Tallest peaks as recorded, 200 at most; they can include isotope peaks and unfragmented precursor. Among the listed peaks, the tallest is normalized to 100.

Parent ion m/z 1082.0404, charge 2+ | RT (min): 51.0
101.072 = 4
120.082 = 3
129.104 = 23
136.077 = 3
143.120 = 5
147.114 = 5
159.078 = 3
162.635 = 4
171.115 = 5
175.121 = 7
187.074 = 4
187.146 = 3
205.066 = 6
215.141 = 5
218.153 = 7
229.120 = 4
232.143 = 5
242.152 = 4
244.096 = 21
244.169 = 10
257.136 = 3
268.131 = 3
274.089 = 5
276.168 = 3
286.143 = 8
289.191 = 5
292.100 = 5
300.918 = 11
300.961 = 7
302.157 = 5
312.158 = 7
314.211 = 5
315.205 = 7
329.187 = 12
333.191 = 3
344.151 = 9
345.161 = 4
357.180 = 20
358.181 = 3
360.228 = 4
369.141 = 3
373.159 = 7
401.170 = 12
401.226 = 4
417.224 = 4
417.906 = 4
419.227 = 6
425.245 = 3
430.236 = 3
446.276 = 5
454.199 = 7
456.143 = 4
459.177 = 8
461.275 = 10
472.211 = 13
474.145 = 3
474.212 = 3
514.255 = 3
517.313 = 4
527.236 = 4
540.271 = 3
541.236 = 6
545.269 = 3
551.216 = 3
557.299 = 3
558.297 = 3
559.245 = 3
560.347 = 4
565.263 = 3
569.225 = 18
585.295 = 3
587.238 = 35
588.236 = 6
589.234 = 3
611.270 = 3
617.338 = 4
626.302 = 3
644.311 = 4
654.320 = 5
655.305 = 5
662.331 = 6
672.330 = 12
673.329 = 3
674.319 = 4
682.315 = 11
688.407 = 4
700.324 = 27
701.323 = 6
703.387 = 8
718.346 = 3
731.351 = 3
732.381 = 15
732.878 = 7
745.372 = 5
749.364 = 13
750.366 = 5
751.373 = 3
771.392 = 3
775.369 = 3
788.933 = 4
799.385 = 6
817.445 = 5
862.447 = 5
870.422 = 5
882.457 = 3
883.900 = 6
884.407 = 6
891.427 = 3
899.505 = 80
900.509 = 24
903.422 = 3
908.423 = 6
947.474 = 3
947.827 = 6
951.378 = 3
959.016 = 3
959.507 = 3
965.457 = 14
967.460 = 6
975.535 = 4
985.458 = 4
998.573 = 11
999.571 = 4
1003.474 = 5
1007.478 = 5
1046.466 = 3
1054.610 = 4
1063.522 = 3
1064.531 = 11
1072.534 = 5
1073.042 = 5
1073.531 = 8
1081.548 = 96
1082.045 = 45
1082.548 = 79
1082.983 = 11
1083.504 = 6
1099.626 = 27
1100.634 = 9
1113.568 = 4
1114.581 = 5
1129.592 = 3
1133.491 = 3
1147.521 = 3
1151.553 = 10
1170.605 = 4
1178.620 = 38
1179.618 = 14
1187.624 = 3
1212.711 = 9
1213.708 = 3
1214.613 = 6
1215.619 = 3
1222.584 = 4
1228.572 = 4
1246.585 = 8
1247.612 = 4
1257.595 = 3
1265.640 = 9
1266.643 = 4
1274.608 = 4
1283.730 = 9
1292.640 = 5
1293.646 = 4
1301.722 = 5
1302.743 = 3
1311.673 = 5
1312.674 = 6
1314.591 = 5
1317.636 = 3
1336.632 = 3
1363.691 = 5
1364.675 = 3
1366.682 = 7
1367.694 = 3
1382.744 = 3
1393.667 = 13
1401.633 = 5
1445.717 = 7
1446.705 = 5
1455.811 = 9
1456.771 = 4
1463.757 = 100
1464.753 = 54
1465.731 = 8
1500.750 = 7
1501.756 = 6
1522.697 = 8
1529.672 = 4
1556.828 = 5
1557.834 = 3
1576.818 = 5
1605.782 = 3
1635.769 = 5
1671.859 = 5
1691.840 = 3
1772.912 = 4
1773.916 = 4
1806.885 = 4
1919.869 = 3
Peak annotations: y1+ +K at 147.114, y2+ +A at 218.153, y3+ +A at 289.191, y4+ +A at 360.228, y5+ +T at 461.275, y6+ +V at 560.347, y7+ +Q at 688.407, y8+ +E at 817.445, y11+ +PTY at 1178.620, y12+ +S at 1265.640, y14+ +PT at 1463.757, y14++ at 732.381, y17+ +DDL at 1806.885, b2+ +DA at 187.074, b3+ +G at 244.096, b4+ +I at 357.180, b5+ +D at 472.211, b6+ +D at 587.238, b7+ +L at 700.324, b10+ +PTS at 985.458, y1-H2O+ at 129.104, y10-NH3+ at 1064.531, b5-H2O+ at 454.199, b6-H2O+ at 569.225, b7-H2O+ at 682.315, a2+ at 159.078, a4+ at 329.187, a6+ at 559.245, a7+ at 672.330, p-NH3++ at 1073.531, p++ at 1082.045, internal AGI at 242.152, internal GID at 286.143, internal IDD at 344.151, internal GIDD at 401.170, internal PTYEQV at 718.346, immonium Q at 101.072, immonium Y at 136.077, b4+ isotope at 358.181, b6+ isotope at 588.236, b6+ 2nd isotope at 589.234, a7+ isotope at 673.329, b7+ isotope at 701.323, y14++ isotope at 732.878, p++ isotope at 1082.548, y11+ isotope at 1179.618, y12+ isotope at 1266.643, y14+ isotope at 1464.753
Match: DAGIDDLPTSPTYEQVTAAAK (confidence 99%)
Modifications: none
Elemental formula: C93H147N23O36
Theoretical neutral mass: 2162.0379 Da
Mass error: +13.1 ppm
Intensity explained: 43%
Bonds covered: 16 of 20
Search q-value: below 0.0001
Likely interfering peptide: GM[Oxidation]SVTDTGDAITVPVGEATLGR, 2+, precursor 1082.05. Ions: y1+ at 175.121, b2+ at 205.066, y2+ at 232.143, b3+ at 292.100, y4+ at 446.276, y5+ at 517.313, y9+ at 899.505, b10+ at 951.378, y10+ at 998.573, y11+ at 1099.626, y12+ at 1212.711, y18+ at 1772.912

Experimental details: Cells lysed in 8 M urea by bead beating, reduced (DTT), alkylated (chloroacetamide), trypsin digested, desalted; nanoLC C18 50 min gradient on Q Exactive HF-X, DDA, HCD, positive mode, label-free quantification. Experimental condition: material: bacterial cells; medium: meat simulation medium; time: exponential growth phase. Proteins were digested with trypsin. MS/MS on Q Exactive HF-X, fragmentation by HCD.